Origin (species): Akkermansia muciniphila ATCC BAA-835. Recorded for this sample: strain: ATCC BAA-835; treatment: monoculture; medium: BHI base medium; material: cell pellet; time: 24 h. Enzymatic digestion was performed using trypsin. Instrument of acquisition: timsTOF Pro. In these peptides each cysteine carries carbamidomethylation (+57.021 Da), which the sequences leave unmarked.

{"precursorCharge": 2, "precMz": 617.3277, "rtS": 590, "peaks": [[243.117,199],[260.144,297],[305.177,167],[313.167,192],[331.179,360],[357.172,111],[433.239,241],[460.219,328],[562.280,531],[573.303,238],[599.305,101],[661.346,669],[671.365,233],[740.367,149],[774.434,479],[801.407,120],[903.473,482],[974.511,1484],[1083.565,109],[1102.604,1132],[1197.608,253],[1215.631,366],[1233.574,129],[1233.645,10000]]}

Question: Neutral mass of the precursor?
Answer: 1232.641 Da, obtained as 2 × (m/z − 1.00728).

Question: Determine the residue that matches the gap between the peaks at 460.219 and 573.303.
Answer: The observed gap, 113.084, agrees with the residue mass of leucine or isoleucine (L/I), 113.084.

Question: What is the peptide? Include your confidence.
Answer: MKAELVEQASK (99%)

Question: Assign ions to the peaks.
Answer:
precursor	1233.645
y9	974.511
y10	1102.604
y6	661.346
y5	562.280
y8	903.473
y7	774.434
b3	331.179
b4	460.219
b2	260.144
y4	433.239
b5	573.303
b2-NH3	243.117
b3-H2O	313.167
y3	305.177
b7	801.407
int. VEQ	357.172

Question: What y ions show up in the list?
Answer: y3, y4, y5, y6, y7, y8, y9 and y10.